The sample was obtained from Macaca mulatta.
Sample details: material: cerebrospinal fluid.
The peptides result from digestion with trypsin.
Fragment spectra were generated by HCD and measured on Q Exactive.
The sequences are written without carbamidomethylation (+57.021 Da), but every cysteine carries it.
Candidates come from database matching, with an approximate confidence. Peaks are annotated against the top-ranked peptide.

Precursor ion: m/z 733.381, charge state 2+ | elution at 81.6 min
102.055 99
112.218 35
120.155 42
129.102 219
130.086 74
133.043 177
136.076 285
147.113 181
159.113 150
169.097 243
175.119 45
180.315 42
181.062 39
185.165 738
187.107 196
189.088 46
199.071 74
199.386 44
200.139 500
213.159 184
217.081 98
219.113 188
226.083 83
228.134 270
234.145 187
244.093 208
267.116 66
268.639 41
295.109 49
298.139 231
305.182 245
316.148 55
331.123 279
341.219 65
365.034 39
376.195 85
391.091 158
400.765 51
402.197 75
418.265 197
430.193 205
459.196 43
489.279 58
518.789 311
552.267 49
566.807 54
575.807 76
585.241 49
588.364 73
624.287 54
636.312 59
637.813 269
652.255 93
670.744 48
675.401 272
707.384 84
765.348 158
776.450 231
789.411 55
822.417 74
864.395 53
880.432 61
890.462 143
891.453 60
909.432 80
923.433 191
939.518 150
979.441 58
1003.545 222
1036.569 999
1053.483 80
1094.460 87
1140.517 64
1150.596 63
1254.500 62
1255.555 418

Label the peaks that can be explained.
ion	m/z
y1 +K	147.113
y2 +S	234.145
y3 +A	305.182
y4 +I	418.265
y6 +GI	588.364
y7 +S	675.401
y8 +T	776.450
y9 +Y	939.518
y10 +P	1036.569
y10++	518.789
y11 +N	1150.596
y11++	575.807
b2 +VS	187.107
b3 +E	316.148
b4 +N	430.193
y1-H2O	129.102
y1-NH3	130.086
y11-H2O++	566.807
b2-H2O	169.097
b3-H2O	298.139
a2	159.113
a4	402.197
int. TS	189.088
int. SE-H2O	199.071
int. SE	217.081
int. EN-H2O	226.083
int. EN	244.093
int. SEN	331.123
immonium E	102.055
immonium Y	136.076

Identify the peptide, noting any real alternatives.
{"VSENPYTSGIIASK": 0.99}
Probable second peptide in the scan: VLCDDVICDETK, 2+, precursor 733.83. Ions: b2 213.159, y5 652.255, y6 765.348, y8 979.441, y9 1094.460, y10 1254.500